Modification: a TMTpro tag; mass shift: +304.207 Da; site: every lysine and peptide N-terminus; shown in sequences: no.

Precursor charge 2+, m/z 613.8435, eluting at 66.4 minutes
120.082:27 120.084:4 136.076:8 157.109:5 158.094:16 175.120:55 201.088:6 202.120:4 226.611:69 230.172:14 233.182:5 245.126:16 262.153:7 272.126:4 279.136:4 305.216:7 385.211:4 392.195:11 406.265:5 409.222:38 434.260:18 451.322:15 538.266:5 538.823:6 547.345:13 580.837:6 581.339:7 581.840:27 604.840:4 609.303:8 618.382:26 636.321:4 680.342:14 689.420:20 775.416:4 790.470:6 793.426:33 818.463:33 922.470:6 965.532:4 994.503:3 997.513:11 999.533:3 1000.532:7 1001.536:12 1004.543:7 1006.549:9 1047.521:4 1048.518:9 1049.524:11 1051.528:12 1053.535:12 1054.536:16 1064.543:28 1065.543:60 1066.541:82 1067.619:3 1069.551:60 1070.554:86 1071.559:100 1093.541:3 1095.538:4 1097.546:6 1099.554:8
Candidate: ELAAEFSR - near certain, 99%
Modifications: only the fixed ones
Explained intensity: 34%
Source protein: Receptor tyrosine-protein kinase erbB-4 (Erbb4, Q61527)
Position in protein: 969-976
Species: Mus musculus
Measured neutral mass: 1225.672 Da
Matched peaks:
mz,ion
120.082,immonium F
157.109,y1-H2O
158.094,y1-NH3
175.120,y1
245.126,y2-NH3
262.153,y2
272.126,int(AAE)
305.216,cleaved tag
385.211,int(LAAE)
392.195,y3-NH3
406.265,a1
409.222,y3
434.260,b1
538.266,y4
547.345,b2
604.840,p-H2O++
609.303,y5
618.382,b3
680.342,y6
689.420,b4
775.416,y7-H2O
790.470,a5
793.426,y7
818.463,b5
965.532,b6

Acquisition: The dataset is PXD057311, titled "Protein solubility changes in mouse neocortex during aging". Organism(s): Mus musculus. Experimental condition: run type: fraction series; material: neocortex; fraction: basic pH fraction 54. Digestion enzyme: trypsin. Instrument and fragmentation method: Orbitrap Exploris 480, HCD.